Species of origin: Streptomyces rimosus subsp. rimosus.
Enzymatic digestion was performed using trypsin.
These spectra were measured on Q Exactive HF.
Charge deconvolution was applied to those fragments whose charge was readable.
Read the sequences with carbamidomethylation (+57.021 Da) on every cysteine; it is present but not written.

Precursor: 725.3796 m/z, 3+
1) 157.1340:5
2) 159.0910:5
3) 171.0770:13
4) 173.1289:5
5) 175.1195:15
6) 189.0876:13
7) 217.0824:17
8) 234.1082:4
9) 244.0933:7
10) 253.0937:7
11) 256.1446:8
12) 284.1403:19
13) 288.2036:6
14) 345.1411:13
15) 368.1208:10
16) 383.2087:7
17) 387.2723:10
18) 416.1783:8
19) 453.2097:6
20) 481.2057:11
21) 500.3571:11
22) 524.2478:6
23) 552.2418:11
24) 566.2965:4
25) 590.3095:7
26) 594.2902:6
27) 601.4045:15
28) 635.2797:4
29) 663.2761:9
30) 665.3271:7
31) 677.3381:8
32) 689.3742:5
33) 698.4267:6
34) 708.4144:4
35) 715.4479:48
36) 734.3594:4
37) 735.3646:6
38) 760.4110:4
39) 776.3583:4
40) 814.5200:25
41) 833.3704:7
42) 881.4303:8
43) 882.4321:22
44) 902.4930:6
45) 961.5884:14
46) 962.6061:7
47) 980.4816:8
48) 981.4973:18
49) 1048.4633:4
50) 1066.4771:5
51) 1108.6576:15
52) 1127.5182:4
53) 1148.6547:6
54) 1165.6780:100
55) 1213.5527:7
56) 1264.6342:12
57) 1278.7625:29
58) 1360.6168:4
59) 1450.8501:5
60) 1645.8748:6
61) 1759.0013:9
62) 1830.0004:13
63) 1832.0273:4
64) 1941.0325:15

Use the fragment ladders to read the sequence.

Neutral mass 2173.117 Da (precursor m/z 725.3796, 3+).

In the y series, reading runs from the C-terminus and begins at water plus a proton (19.018):
y1 175.1195: +156.1017 = R
y2 288.2036: +113.0841 = L/I
y3 387.2723: +99.0687 = V
y4 500.3571: +113.0848 = L/I
y5 601.4045: +101.0474 = T
y6 715.4479: +114.0434 = N
y7 814.5200: +99.0721 = V
y8 961.5884: +147.0684 = F
y9 1108.6576: +147.0692 = F
y10 1165.6780: +57.0204 = G
y11 1278.7625: +113.0845 = L/I
y 1645.8748: +367.1123 = unidentified residues
y 1830.0004: +184.1256 = possibly A + L/I (order not shown)
MH+ exceeds the last y ion by 344.12, corresponding to unidentified residues

Beginning at a proton (1.007), read the b ions from the N-terminus:
b2 217.0824: +216.0751 = possibly D + T, or E + S (order not shown)
b3 345.1411: +128.0587 = Q
b4 416.1783: +71.0372 = A
b 1066.4771: +650.2988 = unidentified residues
b 1213.5527: +147.0756 = F
b 1360.6168: +147.0641 = F

b 416.1783 plus y 1645.8748 differs from the neutral mass plus two protons by 113.08 = L/I

Sequence with mass gaps: <216.0751>QAL<367.1123>LGFFVNTLVLR. Read L as L or I.

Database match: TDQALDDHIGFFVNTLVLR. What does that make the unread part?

216.0751: TD, 216.075 by calculation
367.1123: DDH, 367.113 by calculation
The peptide's calculated mass is 2173.117 Da.

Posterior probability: 99%
Fragment ions: 175.12 y1, 189.09 a2, 217.08 b2, 244.09 internal-DQ, 253.09 internal-DH, 288.20 y2, 345.14 b3, 368.12 internal-DDH, 387.27 y3, 416.18 b4, 481.21 internal-LDDH, 500.36 y4, 601.40 y5, 698.43 y6-NH3, 708.41 y12²⁺, 715.45 y6, 814.52 y7, 961.59 y8, 1048.46 b10-H2O, 1066.48 b10, 1108.66 y9, 1148.65 y10-NH3, 1165.68 y10, 1213.55 b11, 1278.76 y11, 1360.62 b12, 1645.87 y14, 1830.00 y16, 1941.03 y17-NH3